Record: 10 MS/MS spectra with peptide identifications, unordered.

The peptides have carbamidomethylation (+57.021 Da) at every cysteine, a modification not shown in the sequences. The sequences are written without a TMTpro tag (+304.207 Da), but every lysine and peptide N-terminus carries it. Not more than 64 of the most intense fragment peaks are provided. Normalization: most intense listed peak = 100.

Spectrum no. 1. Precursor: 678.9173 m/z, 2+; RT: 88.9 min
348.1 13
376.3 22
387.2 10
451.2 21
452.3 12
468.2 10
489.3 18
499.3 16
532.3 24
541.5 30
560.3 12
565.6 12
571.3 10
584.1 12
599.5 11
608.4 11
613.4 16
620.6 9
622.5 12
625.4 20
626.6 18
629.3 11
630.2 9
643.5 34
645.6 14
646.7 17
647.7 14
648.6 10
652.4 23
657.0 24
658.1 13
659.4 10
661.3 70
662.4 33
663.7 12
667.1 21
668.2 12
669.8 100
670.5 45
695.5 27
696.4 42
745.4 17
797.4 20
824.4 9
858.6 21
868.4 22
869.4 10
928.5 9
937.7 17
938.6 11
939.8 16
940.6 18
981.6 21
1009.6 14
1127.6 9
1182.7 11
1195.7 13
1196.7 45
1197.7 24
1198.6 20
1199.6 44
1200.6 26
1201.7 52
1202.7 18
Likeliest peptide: ALAGQLPAVGR, probability 98%
Interpreted peaks: b1 at 376.3, b2 at 489.3, y5 at 499.3, a3 at 532.3, b3 at 560.3, p-H2O^2 at 669.8, b5 at 745.4, y8 at 797.4, b6 at 858.6, y9 at 868.4, y9 iso1 at 869.4, y10 at 981.6, b8-NH3 at 1009.6, b10 at 1182.7

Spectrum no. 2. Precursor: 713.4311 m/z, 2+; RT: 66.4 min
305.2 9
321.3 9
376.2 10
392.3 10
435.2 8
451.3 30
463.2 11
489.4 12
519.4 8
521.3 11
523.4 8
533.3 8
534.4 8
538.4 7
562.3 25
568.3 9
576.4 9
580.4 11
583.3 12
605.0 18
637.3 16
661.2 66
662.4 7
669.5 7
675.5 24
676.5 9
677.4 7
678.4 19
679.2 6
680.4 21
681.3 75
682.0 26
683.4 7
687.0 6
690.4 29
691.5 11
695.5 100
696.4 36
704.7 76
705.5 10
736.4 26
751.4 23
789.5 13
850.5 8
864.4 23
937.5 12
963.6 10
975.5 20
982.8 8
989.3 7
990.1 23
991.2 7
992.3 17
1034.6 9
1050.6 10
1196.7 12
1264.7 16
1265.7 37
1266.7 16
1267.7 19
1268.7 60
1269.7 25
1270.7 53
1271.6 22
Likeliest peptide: SAVINGEK, probability 99%
Interpreted peaks: y4^2 at 376.2, b1 at 392.3, a2 at 435.2, y1 at 451.3, b2 at 463.2, b3 at 562.3, y2 at 580.4, y3 at 637.3, b4 at 675.5, b4 iso1 at 676.5, p-H2O^2 at 704.7, y4 at 751.4, b5 at 789.5, y5 at 864.4, y6 at 963.6, b7 at 975.5, y7 at 1034.6

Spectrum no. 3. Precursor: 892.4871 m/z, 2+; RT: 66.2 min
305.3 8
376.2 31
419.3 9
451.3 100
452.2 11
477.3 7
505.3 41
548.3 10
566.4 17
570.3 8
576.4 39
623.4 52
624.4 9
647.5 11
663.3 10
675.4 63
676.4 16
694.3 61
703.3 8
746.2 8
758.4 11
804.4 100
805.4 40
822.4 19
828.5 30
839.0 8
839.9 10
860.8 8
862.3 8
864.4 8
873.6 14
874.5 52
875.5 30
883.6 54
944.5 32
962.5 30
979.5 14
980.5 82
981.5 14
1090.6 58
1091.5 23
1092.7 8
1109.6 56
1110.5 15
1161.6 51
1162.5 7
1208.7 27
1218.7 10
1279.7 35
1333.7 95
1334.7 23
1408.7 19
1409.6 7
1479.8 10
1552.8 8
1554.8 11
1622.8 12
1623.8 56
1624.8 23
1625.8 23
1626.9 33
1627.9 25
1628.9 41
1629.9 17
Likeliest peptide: AEAVESAQAGDK, probability 99%
Interpreted peaks: b1 at 376.2, y1 at 451.3, y1 iso1 at 452.2, a2 at 477.3, b2 at 505.3, a3 or y2-H2O at 548.3, y2 at 566.4, b3 at 576.4, y3 at 623.4, y3 iso1 at 624.4, a4 at 647.5, b4 at 675.4, y4 at 694.3, b5 at 804.4, b5 iso1 at 805.4, y5 at 822.4, p-H2O^2 at 883.6, b7-H2O at 944.5, b7 at 962.5, y7 at 980.5, y7 iso1 at 981.5, b8 at 1090.6, y8 at 1109.6, y8 iso1 at 1110.5, b9 at 1161.6, b9 iso1 at 1162.5, y9 at 1208.7, b10 at 1218.7, y10 at 1279.7, b11 at 1333.7, b11 iso1 at 1334.7, y11 at 1408.7, y11 iso1 at 1409.6

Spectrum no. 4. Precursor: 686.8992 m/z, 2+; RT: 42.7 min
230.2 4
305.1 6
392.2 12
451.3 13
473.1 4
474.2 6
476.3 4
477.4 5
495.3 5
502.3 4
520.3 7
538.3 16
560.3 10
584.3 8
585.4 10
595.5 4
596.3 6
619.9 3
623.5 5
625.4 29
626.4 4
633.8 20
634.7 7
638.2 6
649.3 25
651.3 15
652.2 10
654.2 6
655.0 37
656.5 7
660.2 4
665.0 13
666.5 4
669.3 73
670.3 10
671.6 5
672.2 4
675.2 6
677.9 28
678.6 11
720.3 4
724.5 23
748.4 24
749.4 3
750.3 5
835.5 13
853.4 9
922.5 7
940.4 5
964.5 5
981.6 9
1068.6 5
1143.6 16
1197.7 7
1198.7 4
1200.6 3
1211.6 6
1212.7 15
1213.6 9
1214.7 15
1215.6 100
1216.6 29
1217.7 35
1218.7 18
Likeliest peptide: SQEVSSK, probability 99%
Interpreted peaks: b1 at 392.2, y1 at 451.3, b2-H2O at 502.3, b2 at 520.3, y2 at 538.3, y3 at 625.4, y3 iso1 at 626.4, b3 at 649.3, p-H2O^2 at 677.9, y4 at 724.5, b4 at 748.4, b4 iso1 at 749.4, b5 at 835.5, y5 at 853.4, b6 at 922.5, y6-NH3 at 964.5, y6 at 981.6

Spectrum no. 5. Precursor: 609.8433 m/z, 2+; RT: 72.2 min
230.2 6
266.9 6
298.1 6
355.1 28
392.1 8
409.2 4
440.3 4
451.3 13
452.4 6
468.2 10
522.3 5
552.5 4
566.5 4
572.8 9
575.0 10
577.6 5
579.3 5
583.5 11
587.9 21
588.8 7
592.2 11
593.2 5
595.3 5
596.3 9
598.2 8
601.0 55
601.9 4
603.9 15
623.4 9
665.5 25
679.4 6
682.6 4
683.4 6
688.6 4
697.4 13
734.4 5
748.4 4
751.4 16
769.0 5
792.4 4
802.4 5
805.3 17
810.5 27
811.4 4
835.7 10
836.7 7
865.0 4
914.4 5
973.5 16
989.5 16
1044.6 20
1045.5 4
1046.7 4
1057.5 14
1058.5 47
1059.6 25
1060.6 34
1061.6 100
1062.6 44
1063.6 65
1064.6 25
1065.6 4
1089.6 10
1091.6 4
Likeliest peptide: YQTLYAR, probability 99%
Interpreted peaks: y3-NH3 at 392.1, y3 at 409.2, a1 at 440.3, b1 at 468.2, y4 at 522.3, b2-NH3 at 579.3, b2 at 596.3, p-H2O^2 at 601.0, y5 at 623.4, b3-H2O at 679.4, b3 at 697.4, y6-NH3 at 734.4, y6 at 751.4, b4-H2O at 792.4, b4 at 810.5, b4 iso1 at 811.4, b5 at 973.5, b6 at 1044.6, b6 iso1 at 1045.5

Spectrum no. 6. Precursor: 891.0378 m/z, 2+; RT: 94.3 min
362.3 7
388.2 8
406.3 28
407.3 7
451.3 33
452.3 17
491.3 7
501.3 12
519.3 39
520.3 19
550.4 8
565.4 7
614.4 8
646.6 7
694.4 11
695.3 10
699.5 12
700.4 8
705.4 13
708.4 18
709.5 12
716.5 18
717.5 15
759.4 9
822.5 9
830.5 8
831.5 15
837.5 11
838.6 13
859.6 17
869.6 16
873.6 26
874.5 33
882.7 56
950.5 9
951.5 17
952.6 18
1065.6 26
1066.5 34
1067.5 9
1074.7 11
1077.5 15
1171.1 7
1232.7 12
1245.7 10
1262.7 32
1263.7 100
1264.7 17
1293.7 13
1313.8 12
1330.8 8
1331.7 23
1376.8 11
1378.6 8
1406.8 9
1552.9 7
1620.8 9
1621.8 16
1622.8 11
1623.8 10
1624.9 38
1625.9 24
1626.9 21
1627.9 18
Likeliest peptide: TIPTLNEGTVK, probability 99%
Interpreted peaks: b1 at 406.3, b1 iso1 at 407.3, y1 at 451.3, a2 at 491.3, b2-H2O at 501.3, b2 at 519.3, y2 at 550.4, b4-H2O at 699.5, y4 at 708.4, b4 at 717.5, b5 at 830.5, y5 at 837.5, y6 at 951.5, y9-NH3 at 1245.7, y9 at 1262.7, b10-NH3 at 1313.8, b10 at 1330.8

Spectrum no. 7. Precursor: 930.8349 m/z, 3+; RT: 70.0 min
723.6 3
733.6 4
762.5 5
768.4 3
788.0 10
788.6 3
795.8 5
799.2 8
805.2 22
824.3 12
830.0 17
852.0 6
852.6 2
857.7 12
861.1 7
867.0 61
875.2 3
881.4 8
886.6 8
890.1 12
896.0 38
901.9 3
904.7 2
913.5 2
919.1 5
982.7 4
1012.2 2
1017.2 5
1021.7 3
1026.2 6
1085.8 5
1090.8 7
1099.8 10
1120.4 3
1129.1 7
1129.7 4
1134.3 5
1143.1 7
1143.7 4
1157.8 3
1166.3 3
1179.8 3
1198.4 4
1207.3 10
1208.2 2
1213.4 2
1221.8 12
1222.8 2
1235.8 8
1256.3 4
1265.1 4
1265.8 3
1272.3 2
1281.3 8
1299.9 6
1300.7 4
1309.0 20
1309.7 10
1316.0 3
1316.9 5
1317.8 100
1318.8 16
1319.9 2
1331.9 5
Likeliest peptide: QTRPILKEQSSSSFSQGQSS, probability 99%
Interpreted peaks: b8^2 at 788.0, b16^3 at 805.2, b17^3 at 824.3, b18^3 at 867.0, b10^2 or b19^3 at 896.0, b14^2 at 1099.8, b16^2 at 1207.3

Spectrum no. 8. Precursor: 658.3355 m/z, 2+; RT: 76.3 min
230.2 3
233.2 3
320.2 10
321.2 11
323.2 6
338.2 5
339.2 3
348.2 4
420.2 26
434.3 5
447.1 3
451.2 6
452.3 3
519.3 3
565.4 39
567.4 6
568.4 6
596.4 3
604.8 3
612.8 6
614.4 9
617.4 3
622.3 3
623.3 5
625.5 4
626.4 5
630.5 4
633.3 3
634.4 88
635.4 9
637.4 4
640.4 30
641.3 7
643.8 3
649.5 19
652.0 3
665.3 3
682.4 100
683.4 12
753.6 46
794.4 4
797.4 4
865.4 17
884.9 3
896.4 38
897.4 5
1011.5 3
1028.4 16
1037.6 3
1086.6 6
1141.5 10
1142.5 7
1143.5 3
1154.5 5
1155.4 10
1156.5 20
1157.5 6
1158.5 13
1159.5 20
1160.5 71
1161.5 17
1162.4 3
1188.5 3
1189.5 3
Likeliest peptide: DVDCAYLR, probability 99%
Interpreted peaks: b1 at 420.2, y3-NH3 at 434.3, y3 at 451.2, b2 at 519.3, b3 at 634.4, b3 iso1 at 635.4, p-H2O^2 at 649.5, y5-NH3 at 665.3, y5 at 682.4, y5 iso1 at 683.4, b4 at 794.4, y6 at 797.4, b5 at 865.4, y7 at 896.4, y7 iso1 at 897.4, b6 at 1028.4, b7 at 1141.5, b7 iso1 at 1142.5

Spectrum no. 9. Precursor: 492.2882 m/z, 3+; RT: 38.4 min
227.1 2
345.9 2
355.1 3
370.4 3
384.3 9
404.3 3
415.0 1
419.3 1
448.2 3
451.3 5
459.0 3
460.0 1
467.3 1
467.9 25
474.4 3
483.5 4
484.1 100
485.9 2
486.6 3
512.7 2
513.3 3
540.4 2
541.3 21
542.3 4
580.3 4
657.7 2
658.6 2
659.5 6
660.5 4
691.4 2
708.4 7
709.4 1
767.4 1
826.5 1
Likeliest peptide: VHPEQEK, probability 99%
Interpreted peaks: b4^2 at 384.3, b1 at 404.3, b5^2 at 448.2, y1 at 451.3, y5^2 at 467.9, b6^2 at 512.7, a2 at 513.3, b2 at 541.3, b2 iso1 at 542.3, y2 at 580.3, y3 at 708.4, y3 iso1 at 709.4

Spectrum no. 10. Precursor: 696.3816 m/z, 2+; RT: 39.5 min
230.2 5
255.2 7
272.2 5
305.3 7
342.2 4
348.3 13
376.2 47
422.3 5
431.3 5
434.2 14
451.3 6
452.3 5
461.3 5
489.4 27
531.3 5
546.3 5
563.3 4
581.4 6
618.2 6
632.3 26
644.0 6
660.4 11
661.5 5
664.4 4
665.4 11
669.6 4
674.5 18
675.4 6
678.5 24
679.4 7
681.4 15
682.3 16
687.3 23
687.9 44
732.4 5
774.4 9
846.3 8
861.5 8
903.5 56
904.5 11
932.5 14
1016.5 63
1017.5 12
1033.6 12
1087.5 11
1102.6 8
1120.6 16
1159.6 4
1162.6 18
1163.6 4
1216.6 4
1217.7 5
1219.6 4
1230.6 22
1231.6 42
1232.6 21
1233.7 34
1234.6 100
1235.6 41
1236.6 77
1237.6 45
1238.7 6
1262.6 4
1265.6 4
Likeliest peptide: AIGNNSATSPR, probability 99%
Interpreted peaks: y2-NH3 at 255.2, y2 at 272.2, y3-NH3 at 342.2, a1 at 348.3, b1 at 376.2, a2 at 461.3, b2 at 489.4, y5 at 531.3, b3 at 546.3, y6 at 618.2, a4 at 632.3, b4 at 660.4, b4 iso1 at 661.5, p-H2O^2 at 687.3, y7 at 732.4, b5 at 774.4, y8 at 846.3, b6 at 861.5, y9 at 903.5, y9 iso1 at 904.5, b7 at 932.5, y10 at 1016.5, y10 iso1 at 1017.5, b8 at 1033.6, b9-H2O at 1102.6, b9 at 1120.6, b10 at 1217.7

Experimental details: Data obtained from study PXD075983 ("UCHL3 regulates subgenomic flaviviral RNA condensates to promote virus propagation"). Species of origin: Homo sapiens. The digestion used trypsin. Precursors were fragmented using CID; instrument: Q Exactive HF. Low-resolution MS/MS; allow 0.5 m/z on fragment masses.